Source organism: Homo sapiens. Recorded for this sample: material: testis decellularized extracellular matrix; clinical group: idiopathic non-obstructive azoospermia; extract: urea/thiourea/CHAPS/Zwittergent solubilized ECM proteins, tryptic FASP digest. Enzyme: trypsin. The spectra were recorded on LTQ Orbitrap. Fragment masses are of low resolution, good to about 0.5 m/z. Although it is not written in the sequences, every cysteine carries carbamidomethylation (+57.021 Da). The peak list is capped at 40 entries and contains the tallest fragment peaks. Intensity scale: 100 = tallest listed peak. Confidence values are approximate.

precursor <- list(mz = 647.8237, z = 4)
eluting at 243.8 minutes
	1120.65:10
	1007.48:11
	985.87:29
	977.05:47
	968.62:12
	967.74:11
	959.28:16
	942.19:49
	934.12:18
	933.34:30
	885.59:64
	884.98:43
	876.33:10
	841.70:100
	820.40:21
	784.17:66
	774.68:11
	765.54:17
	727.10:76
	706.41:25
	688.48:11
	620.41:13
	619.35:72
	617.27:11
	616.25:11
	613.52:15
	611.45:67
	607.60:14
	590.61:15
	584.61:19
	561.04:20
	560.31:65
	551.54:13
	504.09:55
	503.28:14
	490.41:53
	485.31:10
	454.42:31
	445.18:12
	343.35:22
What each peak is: 343.35 (b3); 454.42 (b8^2+); 485.31 (y12^3+); 490.41 (b4); 504.09 (y9^2+); 590.61 (y15^3+); 619.35 (b5); 620.41 (b5 iso1); 688.48 (b6-H2O); 706.41 (b6); 727.10 (y12^2+); 784.17 (y13^2+); 820.40 (b7 or b14^2+); 841.70 (y14^2+); 884.98 (y15^2+); 942.19 (y16^2+); 985.87 (y17^2+); 1120.65 (b19-H2O^2+)
ID: RSVFESNSDNWFLGRDEAFAIK
Posterior probability: 90%
Alternatives: none
Modified residues: none
Chemical formula: C116H170N32O36
Calculated mass: 2587.2455 Da
Intensity explained: 58%
Backbone bonds with an ion: 9 of 21
Protein match: Acrosomal protein KIAA1210 (KIAA1210, Q9ULL0)
Protein's organism: Homo sapiens
Precursor neutral mass: 2587.266 Da
Order taken from the database: R1-V3, W11-L13, G14-K22